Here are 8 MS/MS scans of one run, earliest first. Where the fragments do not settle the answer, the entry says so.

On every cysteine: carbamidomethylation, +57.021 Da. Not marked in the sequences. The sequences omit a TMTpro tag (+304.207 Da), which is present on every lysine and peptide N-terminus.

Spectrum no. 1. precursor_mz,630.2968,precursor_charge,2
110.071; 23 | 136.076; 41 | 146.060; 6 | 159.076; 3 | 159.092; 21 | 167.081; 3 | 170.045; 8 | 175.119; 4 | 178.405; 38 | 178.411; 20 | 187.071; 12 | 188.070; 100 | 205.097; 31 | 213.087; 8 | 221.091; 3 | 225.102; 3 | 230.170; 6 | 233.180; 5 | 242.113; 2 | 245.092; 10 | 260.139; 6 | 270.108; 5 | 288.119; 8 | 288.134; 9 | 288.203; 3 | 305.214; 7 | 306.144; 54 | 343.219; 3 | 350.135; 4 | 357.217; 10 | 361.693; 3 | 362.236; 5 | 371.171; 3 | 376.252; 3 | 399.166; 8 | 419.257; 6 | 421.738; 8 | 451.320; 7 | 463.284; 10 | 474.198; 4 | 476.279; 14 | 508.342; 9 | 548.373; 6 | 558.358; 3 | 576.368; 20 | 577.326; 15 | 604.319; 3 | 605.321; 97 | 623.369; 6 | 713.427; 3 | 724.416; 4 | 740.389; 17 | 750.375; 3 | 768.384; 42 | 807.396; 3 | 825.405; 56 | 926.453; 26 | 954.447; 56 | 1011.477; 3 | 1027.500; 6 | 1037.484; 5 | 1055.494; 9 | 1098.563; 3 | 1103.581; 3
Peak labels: y1+ (205.10), y2+ (306.14), b1+ (362.24), b2+ (419.26), b3+ (476.28), b4+ (605.32), b5+ (768.38), b6+ (825.41), b7+ (954.45), b8+ (1055.49), y2-H2O+ (288.13), y4-H2O+ (474.20), b5-H2O+ (750.38), b6-H2O+ (807.40), b8-H2O+ (1037.48), a4+ (577.33), a5+ (740.39), a7+ (926.45), a8+ (1027.50), int(GE-CO) (159.08), int(GE) (187.07), int(YG) (221.09), int(GET-H2O) (270.11), int(GET) (288.12), int(GEY) (350.14), imm. Y (136.08), imm. W (159.09), whole tag (305.21)
Proposed sequence: GGGEYGETW
Certainty: near certain, 99%
Modifications: only the fixed ones | Neutral mass: 1258.579 Da

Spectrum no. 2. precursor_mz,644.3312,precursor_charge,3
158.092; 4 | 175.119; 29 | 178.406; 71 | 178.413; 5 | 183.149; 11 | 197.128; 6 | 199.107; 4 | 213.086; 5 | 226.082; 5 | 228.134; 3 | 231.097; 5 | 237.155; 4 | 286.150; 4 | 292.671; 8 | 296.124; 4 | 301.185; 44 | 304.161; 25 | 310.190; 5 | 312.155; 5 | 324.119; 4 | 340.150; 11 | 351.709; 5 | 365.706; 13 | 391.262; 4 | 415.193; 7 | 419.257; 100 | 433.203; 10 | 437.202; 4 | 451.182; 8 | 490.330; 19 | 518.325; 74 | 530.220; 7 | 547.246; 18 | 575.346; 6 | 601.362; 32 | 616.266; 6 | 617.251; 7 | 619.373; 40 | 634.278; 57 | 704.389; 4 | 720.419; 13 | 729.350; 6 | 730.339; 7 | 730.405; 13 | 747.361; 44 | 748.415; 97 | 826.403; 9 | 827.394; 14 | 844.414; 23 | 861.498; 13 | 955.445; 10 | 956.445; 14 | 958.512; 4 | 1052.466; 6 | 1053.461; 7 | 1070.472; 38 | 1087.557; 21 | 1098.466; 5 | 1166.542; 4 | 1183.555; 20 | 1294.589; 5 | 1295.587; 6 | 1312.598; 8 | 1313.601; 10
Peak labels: y1+ (175.12), y2+ (304.16), y3+ (433.20), y4+ (547.25), y5+ (634.28), y6+ (747.36), y7+ (844.41), y9+ (1070.47), y10+ (1183.56), y11+ (1312.60), b1+ (419.26), b2+ (518.33), b3+ (619.37), b4+ (748.42), b5+ (861.50), b6+ (958.51), b7+ (1087.56), y1-NH3+ (158.09), y2-H2O+ (286.15), y3-H2O+ (415.19), y4-NH3+ (530.22), y5-H2O+ (616.27), y5-NH3+ (617.25), y6-H2O+ (729.35), y6-NH3+ (730.34), y7-H2O+ (826.40), y7-NH3+ (827.39), y8-H2O+ (955.45), y9-H2O+ (1052.47), y11-H2O+ (1294.59), b3-H2O+ (601.36), b4-H2O+ (730.41), a1+ (391.26), a2+ (490.33), a4+ (720.42), int(TE-H2O) (213.09), int(TE) (231.10), int(N(-nh3)EP) (324.12), int(ELN(-nh3)) (340.15), int(LN(-nh3)EP) (437.20), y9-H2O+ 13C (1053.46), y11-H2O+ 13C (1295.59), y11+ 13C (1313.60)
Proposed sequence: NVTELN(-nh3)EPLSNEER
Certainty: toss-up, 40%
Also possible: anything else [toss-up, 60%]
Neutral mass: 1929.972 Da

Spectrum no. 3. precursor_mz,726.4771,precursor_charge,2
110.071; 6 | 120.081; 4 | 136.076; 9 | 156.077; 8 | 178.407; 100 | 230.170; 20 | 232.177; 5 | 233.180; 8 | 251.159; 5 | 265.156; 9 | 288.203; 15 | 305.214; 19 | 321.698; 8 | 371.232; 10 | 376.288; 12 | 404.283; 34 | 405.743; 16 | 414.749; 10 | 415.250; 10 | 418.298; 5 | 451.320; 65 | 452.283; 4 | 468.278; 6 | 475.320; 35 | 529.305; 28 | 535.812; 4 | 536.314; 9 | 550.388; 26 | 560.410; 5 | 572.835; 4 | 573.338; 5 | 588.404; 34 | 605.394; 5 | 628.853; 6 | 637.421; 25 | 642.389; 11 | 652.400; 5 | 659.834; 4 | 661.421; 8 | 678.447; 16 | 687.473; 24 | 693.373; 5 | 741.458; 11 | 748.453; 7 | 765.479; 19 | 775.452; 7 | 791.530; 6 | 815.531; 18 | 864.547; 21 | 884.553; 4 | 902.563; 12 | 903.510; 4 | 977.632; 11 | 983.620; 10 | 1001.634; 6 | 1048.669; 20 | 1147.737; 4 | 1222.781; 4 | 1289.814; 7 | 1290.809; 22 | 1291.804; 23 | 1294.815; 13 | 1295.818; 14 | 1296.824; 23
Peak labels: y1+ (451.32), y2+ (550.39), y3+ (637.42), y4+ (765.48), y5+ (864.55), y6+ (977.63), y7+ (1048.67), b1+ (404.28), b2+ (475.32), b3+ (588.40), b4+ (687.47), b5+ (815.53), b6+ (902.56), b7+ (1001.63), y4-NH3+ (748.45), b6-H2O+ (884.55), b7-H2O+ (983.62), a1+ (376.29), a3+ (560.41), whole tag (305.21)
Proposed sequence: VAIVQSVK
Certainty: near certain, 99%
Modifications: only the fixed ones | Neutral mass: 1450.940 Da

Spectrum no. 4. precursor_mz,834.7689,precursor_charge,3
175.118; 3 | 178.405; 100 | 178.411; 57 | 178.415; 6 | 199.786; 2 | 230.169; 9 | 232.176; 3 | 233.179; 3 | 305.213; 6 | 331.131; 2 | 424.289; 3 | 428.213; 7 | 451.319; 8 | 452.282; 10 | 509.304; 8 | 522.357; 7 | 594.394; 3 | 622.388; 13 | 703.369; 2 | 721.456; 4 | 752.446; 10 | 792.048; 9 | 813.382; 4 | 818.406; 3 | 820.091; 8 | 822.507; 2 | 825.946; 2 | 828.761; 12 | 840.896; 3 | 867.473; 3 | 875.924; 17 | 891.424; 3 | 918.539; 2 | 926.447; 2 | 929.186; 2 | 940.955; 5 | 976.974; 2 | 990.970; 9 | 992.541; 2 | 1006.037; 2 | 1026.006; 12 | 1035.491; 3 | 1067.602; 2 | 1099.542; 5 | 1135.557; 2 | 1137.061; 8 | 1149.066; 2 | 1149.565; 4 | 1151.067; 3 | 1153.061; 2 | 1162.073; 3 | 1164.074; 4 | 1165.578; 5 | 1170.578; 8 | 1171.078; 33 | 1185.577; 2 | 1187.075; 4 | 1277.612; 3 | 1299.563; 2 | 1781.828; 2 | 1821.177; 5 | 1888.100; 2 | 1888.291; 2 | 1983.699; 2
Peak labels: y1+ (451.32), y2+ (522.36), y4+ (752.45), y5+ (867.47), y9+ (1277.61), y14++ (840.90), y15+ (1781.83), y15++ (891.42), y16++ (940.96), y18++ (1026.01), b1+ (452.28), b2+ (509.30), b3+ (622.39), b4+ (721.46), b5+ (822.51), b8+ (1067.60), a1+ (424.29), a3+ (594.39), p-H2O+++ (828.76), whole tag (305.21)
Proposed sequence: FGIVTSSAGTGTTEDTEAK with a sodium ion in place of a proton (+21.982 Da); the site is not settled
Certainty: very likely, 90%
Neutral mass: 2501.285 Da

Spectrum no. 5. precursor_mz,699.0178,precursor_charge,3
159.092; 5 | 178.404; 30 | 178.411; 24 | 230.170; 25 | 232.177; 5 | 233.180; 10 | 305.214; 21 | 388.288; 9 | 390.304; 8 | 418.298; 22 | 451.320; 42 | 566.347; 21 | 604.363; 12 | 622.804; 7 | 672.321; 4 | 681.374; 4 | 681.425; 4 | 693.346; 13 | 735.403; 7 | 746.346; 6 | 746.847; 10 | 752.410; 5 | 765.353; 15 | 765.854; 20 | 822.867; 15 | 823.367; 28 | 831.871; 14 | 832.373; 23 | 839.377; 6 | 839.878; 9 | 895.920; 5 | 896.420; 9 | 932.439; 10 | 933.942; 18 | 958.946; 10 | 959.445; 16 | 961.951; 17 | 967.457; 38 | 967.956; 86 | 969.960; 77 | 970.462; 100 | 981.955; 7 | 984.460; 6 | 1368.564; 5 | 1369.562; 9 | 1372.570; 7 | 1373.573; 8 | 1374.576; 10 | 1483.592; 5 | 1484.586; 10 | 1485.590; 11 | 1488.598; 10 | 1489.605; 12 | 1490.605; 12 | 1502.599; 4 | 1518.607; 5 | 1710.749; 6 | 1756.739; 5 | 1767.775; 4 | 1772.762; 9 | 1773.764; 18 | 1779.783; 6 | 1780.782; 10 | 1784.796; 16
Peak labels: nothing assigned
Proposed sequence: unassigned
Neutral mass: 2094.032 Da

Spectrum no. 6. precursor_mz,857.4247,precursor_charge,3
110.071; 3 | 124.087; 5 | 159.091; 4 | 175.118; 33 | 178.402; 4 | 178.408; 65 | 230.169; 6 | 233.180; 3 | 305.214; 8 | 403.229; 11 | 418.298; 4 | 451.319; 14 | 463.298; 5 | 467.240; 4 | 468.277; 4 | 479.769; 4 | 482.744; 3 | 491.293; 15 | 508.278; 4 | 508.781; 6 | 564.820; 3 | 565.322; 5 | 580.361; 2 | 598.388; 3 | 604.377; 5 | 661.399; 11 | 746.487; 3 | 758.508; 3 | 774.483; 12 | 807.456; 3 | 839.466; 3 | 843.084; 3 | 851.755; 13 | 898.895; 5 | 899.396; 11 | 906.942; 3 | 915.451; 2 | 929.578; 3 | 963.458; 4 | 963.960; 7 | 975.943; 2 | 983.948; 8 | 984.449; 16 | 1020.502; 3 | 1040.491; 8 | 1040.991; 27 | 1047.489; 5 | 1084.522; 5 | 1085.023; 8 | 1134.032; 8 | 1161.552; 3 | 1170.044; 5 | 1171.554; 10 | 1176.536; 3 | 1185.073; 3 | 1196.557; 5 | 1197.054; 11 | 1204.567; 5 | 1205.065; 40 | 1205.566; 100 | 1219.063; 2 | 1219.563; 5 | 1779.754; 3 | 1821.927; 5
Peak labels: y1+ (175.12), y3+ (403.23), y8+ (1047.49), y15++ (898.90), y17++ (983.95), y18++ (1040.49), b1+ (491.29), b2+ (604.38), b3+ (661.40), b4+ (774.48), y15-NH3+ (1779.75), a1+ (463.30), a4+ (746.49), p-NH3+++ (851.76), imm. W (159.09), whole tag (305.21), y17++ 13C (984.45)
Proposed sequence: WIGLPTNSAQECQNLEVER and a sodium ion in place of a proton (+21.982 Da), position not fixed by the fragments
Certainty: toss-up, 40%
Also possible: anything else [toss-up, 60%]
Neutral mass: 2569.252 Da

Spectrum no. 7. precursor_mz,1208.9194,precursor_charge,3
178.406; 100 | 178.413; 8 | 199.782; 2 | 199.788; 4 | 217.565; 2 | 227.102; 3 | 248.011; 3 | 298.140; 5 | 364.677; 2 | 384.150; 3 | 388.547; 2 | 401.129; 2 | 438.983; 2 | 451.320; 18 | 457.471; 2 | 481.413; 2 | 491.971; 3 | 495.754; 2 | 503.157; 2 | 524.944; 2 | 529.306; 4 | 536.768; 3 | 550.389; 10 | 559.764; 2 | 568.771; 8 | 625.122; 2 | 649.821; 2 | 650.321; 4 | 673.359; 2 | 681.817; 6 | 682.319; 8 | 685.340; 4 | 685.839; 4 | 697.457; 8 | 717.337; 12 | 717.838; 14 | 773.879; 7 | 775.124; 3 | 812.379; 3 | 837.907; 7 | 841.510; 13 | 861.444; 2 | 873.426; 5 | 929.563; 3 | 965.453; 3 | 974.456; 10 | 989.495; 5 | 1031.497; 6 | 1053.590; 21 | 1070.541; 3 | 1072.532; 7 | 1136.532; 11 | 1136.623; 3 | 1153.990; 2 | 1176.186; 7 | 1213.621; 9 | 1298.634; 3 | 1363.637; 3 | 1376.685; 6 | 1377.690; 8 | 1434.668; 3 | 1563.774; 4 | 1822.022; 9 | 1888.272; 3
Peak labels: y1+ (451.32), y2+ (550.39), y3+ (697.46), y5+ (841.51), y7+ (1053.59), y8+ (1213.62), y9+ (1376.69), b2+ (529.31), b4+ (673.36), b6+ (861.44), b7+ (989.50), b8+ (1136.53), b8++ (568.77), b10++ (681.82), b11++ (717.34), b12++ (773.88), b13++ (837.91), b14++ (873.43), b16++ (974.46), b8-CH4SO+ (1072.53), b8-H2O++ (559.76), b10-CH4SO+ (1298.63), b16-H2O++ (965.45), int(PEA) (298.14), b10++ 13C (682.32), b11++ 13C (717.84), y9+ 13C (1377.69)
Proposed sequence: SHGSTSQM(ox)PEALQASDLWYCPDGSFVK isolated at M+2
Certainty: near certain, 99%
Modifications: oxidation on M8 | Neutral mass: 3623.736 Da (M+2 peak)

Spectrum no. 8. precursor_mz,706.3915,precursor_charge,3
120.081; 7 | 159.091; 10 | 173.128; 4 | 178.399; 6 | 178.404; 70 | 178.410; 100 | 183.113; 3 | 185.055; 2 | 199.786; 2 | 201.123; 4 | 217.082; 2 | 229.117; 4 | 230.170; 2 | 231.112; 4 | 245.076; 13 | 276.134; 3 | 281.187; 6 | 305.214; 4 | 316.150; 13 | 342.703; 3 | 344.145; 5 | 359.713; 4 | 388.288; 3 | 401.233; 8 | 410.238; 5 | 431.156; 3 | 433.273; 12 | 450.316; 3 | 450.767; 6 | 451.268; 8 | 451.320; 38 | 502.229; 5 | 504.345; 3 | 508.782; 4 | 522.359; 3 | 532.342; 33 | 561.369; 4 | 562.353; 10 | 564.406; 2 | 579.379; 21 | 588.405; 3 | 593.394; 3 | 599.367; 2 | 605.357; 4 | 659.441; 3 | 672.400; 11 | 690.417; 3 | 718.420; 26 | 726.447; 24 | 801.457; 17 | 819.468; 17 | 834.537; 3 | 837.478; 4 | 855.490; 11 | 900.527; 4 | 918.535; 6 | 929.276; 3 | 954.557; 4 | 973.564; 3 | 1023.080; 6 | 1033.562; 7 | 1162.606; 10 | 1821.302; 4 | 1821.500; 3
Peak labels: y1+ (451.32), y2+ (579.38), y3+ (726.45), y4+ (855.49), y5+ (954.56), b2+ (433.27), b3+ (532.34), b4+ (718.42), b5+ (819.47), b6+ (918.54), b7+ (1033.56), b8+ (1162.61), y2-H2O+ (561.37), y2-NH3+ (562.35), y4-H2O+ (837.48), b5-H2O+ (801.46), b6-H2O+ (900.53), a3+ (504.35), int(TV-CO) (173.13), int(TV-H2O) (183.11), int(TV) (201.12), int(DE-CO) (217.08), int(EV) (229.12), int(DE) (245.08), int(FQ) (276.13), int(TVD) (316.15), int(VDE) (344.15), int(WTVD) (502.23), imm. F (120.08), imm. W (159.09), whole tag (305.21)
Proposed sequence: GAVWTVDEVEFQK isolated at M+1
Certainty: near certain, 99%
Modifications: only the fixed ones | Neutral mass: 2116.153 Da (M+1 peak)

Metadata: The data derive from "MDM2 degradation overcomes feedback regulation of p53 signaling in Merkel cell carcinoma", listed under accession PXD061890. The sample was sourced from Homo sapiens. The proteins underwent trypsin digestion. Instrument used: Orbitrap Fusion Lumos. Fragmentation used: HCD.